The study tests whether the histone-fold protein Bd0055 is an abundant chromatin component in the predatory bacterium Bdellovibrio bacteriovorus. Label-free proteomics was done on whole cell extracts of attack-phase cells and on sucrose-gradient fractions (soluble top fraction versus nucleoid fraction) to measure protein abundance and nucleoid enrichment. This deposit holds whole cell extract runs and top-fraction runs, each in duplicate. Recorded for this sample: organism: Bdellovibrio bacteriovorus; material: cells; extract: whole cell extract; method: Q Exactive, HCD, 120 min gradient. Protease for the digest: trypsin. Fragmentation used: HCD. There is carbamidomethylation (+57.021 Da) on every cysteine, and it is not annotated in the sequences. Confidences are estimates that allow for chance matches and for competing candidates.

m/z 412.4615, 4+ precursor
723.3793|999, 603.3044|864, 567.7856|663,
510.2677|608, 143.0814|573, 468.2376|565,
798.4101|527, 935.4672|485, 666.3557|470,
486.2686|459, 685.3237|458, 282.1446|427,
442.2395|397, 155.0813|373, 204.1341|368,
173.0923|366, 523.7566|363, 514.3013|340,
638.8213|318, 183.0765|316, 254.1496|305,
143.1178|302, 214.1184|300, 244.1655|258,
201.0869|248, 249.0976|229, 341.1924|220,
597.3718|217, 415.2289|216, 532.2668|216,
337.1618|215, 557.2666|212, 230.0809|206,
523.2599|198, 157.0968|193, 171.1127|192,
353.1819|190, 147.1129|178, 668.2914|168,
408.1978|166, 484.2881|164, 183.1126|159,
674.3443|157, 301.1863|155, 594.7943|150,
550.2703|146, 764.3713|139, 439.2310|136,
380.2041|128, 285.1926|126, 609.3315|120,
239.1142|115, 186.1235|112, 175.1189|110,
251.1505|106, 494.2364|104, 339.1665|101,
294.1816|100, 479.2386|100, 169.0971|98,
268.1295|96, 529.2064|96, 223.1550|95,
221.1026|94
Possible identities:
- EAVAAAAQHIQDTHGK | secure, 99%
Elemental formula: C69H111N23O24 | Calculated monoisotopic mass: 1645.8172 Da | Precursor mass error: -0.2 ppm | Intensity explained: 57% | From protein: carbonic anhydrase (B9G79_10310, A0A1Z3N931) | Residues: 77-92 | Stretches of unproven order: E1-A2
Identified fragments: int AA = 143.0814; int AV-CO = 143.1178; y(1) = 147.1129; int AV = 171.1127; a(2) = 173.0923; b(2)-H2O = 183.0765; y(2)-H2O = 186.1235; b(2) = 201.0869; y(2) = 204.1341; int TH-H2O = 221.1026; int HI-CO = 223.1550; int TH = 239.1142; int HI = 251.1505; b(3)-H2O = 282.1446; int AQH = 337.1618; y(3) = 341.1924; b(4)-H2O = 353.1819; int AAQH = 408.1978; y(4) = 442.2395; y(8)^2 = 468.2376; int HIQD = 494.2364; y(9)-H2O^2 = 523.2599; y(9)-NH3^2 = 523.7566; y(9)^2 = 532.2668; y(5) = 557.2666; y(10)^2 = 567.7856; b(12)^2 = 603.3044; y(12)^2 = 638.8213; y(13)^2 = 674.3443; y(6) = 685.3237; y(7) = 798.4101; y(8) = 935.4672
Looks chimeric with: VGGVATYR, 2+, precursor 411.73. Ions: b(2) = 157.0968; y(1) = 175.1189; b(3) = 214.1184; y(3) = 439.2310; y(4) = 510.2677; y(5) = 609.3315; y(6) = 666.3557; y(7) = 723.3793